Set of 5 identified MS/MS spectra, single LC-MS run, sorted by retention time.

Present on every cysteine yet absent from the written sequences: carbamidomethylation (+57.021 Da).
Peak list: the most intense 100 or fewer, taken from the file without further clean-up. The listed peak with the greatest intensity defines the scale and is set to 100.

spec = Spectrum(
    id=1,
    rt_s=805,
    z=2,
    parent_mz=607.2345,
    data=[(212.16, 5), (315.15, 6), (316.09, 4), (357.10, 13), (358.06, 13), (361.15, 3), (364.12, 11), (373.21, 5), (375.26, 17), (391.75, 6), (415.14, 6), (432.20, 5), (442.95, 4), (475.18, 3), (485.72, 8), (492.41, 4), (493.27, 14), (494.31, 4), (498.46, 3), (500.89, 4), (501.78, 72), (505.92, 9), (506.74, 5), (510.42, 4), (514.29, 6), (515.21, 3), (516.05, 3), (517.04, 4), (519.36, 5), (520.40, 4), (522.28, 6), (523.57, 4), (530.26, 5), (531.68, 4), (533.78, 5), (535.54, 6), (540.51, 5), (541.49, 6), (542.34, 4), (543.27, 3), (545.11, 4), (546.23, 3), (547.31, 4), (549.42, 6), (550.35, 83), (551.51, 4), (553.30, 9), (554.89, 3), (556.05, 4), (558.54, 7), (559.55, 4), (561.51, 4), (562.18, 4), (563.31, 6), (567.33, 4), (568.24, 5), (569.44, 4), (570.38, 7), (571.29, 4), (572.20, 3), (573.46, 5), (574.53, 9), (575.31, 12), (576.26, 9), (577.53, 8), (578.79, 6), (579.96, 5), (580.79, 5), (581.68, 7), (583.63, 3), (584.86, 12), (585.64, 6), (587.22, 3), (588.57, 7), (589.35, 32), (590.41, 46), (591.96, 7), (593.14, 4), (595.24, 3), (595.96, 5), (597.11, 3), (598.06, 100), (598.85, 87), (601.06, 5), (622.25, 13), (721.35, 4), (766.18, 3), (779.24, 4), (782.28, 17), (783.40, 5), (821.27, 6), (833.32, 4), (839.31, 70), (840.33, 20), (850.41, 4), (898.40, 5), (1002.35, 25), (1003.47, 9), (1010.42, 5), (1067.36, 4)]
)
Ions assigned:
364.12  y3
493.27  y4
622.25  y5
782.28  y6
839.31  y7
1002.35  y8
501.78  y8²⁺
550.35  y9²⁺
212.16  b2
375.26  b3
432.20  b4
721.35  b6
850.41  b7
1010.42  b8
1067.36  b9
475.18  y4-H2O
821.27  y7-H2O
357.10  b3-H2O
415.14  b4-NH3
833.32  b7-NH3
598.06  prec-H2O²⁺
494.31  y4 M+1
783.40  y6 M+1
840.33  y7 M+1
1003.47  y8 M+1
Leading candidate: NPYGCEECGK
Probability correct: 99%
Order taken from the database: none

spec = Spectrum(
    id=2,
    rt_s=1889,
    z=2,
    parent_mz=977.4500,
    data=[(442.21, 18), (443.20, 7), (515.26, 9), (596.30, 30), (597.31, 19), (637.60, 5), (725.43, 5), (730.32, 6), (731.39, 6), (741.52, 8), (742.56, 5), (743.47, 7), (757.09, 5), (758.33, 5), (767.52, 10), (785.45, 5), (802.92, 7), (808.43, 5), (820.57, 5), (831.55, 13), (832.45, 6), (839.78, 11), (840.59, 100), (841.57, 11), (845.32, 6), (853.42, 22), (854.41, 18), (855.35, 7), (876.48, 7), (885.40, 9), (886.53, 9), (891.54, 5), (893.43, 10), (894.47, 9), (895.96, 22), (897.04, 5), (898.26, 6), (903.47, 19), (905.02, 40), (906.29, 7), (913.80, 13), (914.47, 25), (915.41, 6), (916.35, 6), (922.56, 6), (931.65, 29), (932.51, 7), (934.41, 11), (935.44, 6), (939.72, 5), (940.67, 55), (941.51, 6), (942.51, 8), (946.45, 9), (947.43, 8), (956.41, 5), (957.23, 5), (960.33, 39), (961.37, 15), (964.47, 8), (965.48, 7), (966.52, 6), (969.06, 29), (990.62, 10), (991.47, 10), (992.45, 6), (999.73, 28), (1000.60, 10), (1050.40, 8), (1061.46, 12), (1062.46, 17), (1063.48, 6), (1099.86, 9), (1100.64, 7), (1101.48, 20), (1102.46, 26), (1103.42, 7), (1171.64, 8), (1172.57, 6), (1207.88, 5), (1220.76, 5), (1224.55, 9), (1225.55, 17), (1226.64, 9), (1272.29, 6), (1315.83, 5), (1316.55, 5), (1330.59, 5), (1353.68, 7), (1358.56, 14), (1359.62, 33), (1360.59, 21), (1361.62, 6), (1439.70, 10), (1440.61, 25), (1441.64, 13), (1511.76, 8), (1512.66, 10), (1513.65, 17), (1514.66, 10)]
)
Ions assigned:
442.21  y5
596.30  y7
853.42  y9
1061.46  y11
1224.55  y12
1439.70  y14
839.78  y17²⁺
515.26  b6
730.32  b8
893.43  b9
964.47  b10
1101.48  b11
1358.56  b13
1512.66  b15
876.48  b9-NH3
946.45  b10-H2O
1330.59  a13
443.20  y5 M+1
Leading candidate: AGFPAASQYAHPCPGPPTAG
Probability correct: 99%
Order taken from the database: A1-F3, P4-A6, S7-Q8, P12-C13, P14-G15, P16-G20

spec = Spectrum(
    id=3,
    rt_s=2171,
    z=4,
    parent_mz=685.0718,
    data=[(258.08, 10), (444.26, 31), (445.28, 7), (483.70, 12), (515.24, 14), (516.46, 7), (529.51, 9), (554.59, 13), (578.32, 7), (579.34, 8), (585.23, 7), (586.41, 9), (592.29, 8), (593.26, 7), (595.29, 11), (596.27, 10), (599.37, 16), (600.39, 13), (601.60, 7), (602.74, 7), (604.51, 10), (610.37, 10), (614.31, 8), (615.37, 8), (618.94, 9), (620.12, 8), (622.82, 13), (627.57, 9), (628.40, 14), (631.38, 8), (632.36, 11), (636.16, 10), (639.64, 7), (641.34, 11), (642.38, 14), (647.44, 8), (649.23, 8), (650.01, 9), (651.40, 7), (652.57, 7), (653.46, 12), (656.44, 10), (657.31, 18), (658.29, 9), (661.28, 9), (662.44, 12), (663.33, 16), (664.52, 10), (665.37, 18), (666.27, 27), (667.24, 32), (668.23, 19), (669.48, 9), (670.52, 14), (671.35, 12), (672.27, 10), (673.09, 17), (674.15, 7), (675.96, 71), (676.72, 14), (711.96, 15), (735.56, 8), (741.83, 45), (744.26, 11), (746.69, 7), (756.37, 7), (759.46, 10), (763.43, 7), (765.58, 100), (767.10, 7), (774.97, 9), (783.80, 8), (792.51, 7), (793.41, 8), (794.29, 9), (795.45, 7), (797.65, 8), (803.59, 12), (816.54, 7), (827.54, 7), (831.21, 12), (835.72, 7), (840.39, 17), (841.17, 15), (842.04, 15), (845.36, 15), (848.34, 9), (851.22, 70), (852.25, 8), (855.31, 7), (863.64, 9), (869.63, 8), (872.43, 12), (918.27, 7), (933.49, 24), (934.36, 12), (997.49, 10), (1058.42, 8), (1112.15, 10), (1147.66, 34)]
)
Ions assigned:
444.26  y4
515.24  y5
744.26  y8
872.43  y9
1058.42  y10
483.70  b8²⁺
632.36  b11²⁺
675.96  b12²⁺
783.80  b14²⁺
840.39  b15²⁺
933.49  b16²⁺
997.49  b17²⁺
1112.15  b20²⁺
741.83  b20³⁺
1147.66  b21²⁺
765.58  b21³⁺
851.22  b23³⁺
855.31  y9-NH3
586.41  y6 or y11²⁺
667.24  b12-H2O²⁺ or b12-NH3²⁺
445.28  y4 M+1
Leading candidate: HSQHSFLEPEASESIWKTGAAPCPA
Probability correct: 99%
Order taken from the database: H1-E8, P9-A11, E13-S14, T18-A20, P22-C23, P24-A25

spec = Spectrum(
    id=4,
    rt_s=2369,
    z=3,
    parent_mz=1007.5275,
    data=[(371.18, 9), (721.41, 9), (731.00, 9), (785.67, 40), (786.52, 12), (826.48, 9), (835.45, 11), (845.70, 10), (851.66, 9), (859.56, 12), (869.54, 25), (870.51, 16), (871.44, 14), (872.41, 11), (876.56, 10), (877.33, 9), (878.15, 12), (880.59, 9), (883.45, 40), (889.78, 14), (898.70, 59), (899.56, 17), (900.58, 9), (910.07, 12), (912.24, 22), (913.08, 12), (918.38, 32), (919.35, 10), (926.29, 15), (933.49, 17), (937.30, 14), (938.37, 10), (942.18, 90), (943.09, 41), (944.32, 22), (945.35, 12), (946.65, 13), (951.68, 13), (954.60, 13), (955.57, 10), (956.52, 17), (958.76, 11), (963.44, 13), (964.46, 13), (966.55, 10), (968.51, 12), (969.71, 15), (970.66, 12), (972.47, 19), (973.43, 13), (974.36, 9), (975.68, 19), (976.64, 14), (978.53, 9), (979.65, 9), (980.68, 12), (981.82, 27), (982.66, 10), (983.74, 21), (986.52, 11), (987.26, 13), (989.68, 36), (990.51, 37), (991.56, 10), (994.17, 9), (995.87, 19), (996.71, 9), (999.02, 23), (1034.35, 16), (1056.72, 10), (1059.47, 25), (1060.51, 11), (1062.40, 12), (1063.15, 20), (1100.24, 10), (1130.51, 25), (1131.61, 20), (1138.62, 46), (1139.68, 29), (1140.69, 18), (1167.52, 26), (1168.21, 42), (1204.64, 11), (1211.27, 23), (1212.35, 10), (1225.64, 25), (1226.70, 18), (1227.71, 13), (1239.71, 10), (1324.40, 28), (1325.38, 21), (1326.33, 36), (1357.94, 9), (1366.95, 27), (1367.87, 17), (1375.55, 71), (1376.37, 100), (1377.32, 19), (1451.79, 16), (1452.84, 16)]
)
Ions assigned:
371.18  y3
972.47  y8
1059.47  y9
1130.51  y10
785.67  y14²⁺
898.70  y16²⁺
942.18  y17²⁺
1376.37  y25²⁺
954.60  b9
1138.62  b11
1225.64  b12
1451.79  b14
981.82  b19²⁺
1375.55  b26²⁺
989.68  y18-H2O²⁺
835.45  b8-H2O
973.43  y8 M+1
1060.51  y9 M+1
1131.61  y10 M+1
1139.68  b11 M+1
1226.70  b12 M+1
1452.84  b14 M+1
Leading candidate: AVVPLNKMTAISPEPQTLASTEQNEVPR
Probability correct: 90%
Order taken from the database: A1-V3, P4-T9, A10-I11, P13-E14, P15-L18, T21-E25, P27-R28

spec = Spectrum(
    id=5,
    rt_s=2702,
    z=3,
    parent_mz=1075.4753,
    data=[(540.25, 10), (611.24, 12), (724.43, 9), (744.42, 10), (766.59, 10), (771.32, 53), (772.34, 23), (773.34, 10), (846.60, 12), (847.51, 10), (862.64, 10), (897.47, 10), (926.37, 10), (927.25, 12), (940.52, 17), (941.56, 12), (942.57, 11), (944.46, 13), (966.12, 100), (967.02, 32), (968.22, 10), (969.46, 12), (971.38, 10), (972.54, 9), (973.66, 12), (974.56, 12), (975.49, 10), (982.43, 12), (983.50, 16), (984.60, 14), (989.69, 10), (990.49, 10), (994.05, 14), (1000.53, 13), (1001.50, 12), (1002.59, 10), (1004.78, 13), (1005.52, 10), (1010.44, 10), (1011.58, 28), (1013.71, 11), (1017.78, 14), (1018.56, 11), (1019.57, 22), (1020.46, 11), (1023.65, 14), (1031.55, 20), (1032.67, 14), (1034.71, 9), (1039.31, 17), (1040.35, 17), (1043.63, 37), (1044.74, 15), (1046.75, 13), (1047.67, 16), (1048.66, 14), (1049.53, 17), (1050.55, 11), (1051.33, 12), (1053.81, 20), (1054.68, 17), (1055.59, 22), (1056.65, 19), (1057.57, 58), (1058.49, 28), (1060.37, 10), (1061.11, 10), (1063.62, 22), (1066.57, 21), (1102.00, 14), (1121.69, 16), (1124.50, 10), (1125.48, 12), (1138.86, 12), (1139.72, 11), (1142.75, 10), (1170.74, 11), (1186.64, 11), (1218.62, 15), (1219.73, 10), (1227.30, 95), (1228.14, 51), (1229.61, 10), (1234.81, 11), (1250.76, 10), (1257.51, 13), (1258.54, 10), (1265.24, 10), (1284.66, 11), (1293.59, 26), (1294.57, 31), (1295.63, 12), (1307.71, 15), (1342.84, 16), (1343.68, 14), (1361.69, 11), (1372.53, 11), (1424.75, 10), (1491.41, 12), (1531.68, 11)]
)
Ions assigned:
540.25  y4
611.24  y5
724.43  y6
940.52  y8
1055.59  y9
1257.51  y11
1372.53  y12
966.12  y17²⁺
1121.69  y20²⁺
1227.30  y22²⁺
771.32  b7
982.43  b9
1293.59  b12
862.64  b16²⁺
926.37  b17²⁺
1019.57  b19²⁺
1142.75  b21²⁺
1250.76  b23²⁺
1342.84  b25²⁺
772.34  b7 M+1
941.56  y8 M+1
1258.54  y11 M+1
Leading candidate: M(ox)HMGGQIPNTPLPEGFQDAMDSELAYDDK at M+1
Probability correct: 90%
Order taken from the database: M1-I7, P8-N9, T10-L12, P13-F16, S22-E23, Y26-K29

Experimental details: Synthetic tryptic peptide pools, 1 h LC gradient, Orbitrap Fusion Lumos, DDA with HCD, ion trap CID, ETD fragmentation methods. Experimental condition: run type: standard; material: synthetic tryptic peptide pool. Fragmentation = CID. Fragment masses are of low resolution, good to about 0.5 m/z. These are synthetic peptides, not a digest.